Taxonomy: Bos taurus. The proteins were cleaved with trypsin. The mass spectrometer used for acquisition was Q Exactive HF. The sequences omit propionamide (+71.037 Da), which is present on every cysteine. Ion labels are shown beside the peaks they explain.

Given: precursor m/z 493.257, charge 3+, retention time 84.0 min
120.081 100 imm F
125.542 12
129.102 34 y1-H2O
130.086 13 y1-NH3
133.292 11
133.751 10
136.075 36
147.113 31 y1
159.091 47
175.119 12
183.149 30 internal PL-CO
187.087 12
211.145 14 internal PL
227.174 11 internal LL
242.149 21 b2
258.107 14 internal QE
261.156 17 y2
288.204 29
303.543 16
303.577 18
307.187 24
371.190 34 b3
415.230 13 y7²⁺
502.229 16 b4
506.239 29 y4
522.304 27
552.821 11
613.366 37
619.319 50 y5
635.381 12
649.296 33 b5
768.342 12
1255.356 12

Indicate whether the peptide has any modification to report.
The answer is no.

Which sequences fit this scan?
IQEMFPLLNMNK (0.99)

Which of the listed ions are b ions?
b2, b3, b4 and b5.

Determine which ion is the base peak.
m/z 120.081 = imm F; the immonium ion of phenylalanine.